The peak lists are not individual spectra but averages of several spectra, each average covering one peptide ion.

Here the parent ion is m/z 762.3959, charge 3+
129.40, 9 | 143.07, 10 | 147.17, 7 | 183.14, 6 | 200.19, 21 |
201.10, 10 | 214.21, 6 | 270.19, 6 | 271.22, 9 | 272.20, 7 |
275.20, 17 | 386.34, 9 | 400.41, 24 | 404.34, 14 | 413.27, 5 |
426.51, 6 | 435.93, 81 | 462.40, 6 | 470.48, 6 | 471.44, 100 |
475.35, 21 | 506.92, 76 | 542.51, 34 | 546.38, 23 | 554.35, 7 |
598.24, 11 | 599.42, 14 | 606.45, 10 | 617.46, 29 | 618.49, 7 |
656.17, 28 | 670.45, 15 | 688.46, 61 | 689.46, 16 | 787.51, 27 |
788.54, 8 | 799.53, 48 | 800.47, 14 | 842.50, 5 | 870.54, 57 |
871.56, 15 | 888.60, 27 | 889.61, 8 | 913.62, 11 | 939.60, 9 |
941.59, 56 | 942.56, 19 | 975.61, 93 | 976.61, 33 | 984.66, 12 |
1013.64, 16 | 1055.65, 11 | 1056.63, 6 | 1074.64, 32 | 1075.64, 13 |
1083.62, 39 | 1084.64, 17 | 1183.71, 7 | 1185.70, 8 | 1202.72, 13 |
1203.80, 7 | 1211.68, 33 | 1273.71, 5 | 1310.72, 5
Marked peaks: y_1 +K at 147.17 | y_3 +GA at 275.20 | y_4 +E at 404.34 | y_5 +A at 475.35 | y_6 +A at 546.38 | y_7 +A at 617.46 | y_8 +A at 688.46 | y_9 +V at 787.51 | y_10 +T at 888.60 | y_11 +S at 975.61 | y_12 +V at 1074.64 | y_13 +Q at 1202.72 | y_14 +A at 1273.71 | b_2 +RL at 270.19 | b_4 +EA at 470.48 | b_5 +E at 599.42 | b_6 +A at 670.45 | b_7++ +E at 400.41 | b_8++ +A at 435.93 | b_9++ +A at 471.44 | b_10++ +A at 506.92 | b_11 +A at 1083.62 | b_11++ at 542.51 | b_12 +Q at 1211.68 | b_12++ at 606.45 | b_13 +V at 1310.72 | b_13++ at 656.17 | y_4-H2O at 386.34 | y_13-NH3 at 1185.70 | a_8 at 842.50 | a_11 at 1055.65 | a_12 at 1183.71 | y_2-H2O or b_3++ at 200.19 | b_7 or b_16++ at 799.53 | b_8 or b_18++ at 870.54 | b_9 or b_20++ at 941.59 | y_7 iso1 at 618.49 | y_8 iso1 at 689.46 | y_9 iso1 at 788.54 | y_10 iso1 at 889.61 | y_11 iso1 at 976.61 | y_12 iso1 at 1075.64 | b_11 iso1 at 1084.64 | y_13 iso1 at 1203.80
Peptide matches:
  RLEAEAEAAAAQVSTVAAAAEGAK, probability 99%
PTMs: none
Formula: C95H161N29O36
Order taken from the database: R1-L2, E3-A4, G22-A23

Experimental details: The sample analysed here came from Zea mays. Note that fragmentation was by HCD. The fragment scans are low resolution (about ±0.5 m/z).